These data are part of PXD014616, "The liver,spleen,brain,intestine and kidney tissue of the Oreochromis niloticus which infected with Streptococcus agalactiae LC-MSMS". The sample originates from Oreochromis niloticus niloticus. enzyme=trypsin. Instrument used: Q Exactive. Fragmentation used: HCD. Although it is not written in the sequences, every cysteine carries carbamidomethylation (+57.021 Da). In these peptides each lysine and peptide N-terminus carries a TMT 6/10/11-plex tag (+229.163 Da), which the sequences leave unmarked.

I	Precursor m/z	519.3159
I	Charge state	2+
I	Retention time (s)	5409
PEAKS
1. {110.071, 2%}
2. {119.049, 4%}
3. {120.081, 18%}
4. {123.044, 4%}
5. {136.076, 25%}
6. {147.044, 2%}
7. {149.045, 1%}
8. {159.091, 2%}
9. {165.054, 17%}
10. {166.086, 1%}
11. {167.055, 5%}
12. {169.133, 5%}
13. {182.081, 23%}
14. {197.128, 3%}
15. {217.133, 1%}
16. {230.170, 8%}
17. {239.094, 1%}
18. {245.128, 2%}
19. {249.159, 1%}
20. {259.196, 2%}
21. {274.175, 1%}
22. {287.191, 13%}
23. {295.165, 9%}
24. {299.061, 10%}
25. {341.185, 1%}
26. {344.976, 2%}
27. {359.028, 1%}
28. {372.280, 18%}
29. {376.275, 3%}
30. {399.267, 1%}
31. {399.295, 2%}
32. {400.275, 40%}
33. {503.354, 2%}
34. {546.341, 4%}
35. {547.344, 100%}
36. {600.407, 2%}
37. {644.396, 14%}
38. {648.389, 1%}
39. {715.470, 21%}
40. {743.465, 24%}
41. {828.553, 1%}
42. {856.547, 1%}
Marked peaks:
* 182.081 = y_1+ +Y
* 295.165 = y_2+ +L
* 287.191 = b_1+ +G
* 400.275 = b_2+ +I
* 547.344 = b_3+ +F
* 644.396 = b_4+ +P
* 743.465 = b_5+ +V
* 856.547 = b_6+ +L
* 259.196 = a_1+
* 372.280 = a_2+
* 715.470 = a_5+
* 828.553 = a_6+
* 169.133 = int(PV-CO)
* 197.128 = int(PV)
* 217.133 = int(FP-CO)
* 245.128 = int(FP)
* 120.081 = Imm-F
* 136.076 = Imm-Y
* 230.170 = cleaved tag
Shortlist:
1) GIFPVLY, confident
Formula: C50[13C]4H81N8[15N]O11 | Mass error: +1.2 ppm | Backbone bonds with an ion: 6 of 6 | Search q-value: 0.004 | From protein: Pyruvate kinase (PKM, A0A669EHI4) | Peptide ends: one end was not made by the enzyme | Residues whose order the peaks leave open: none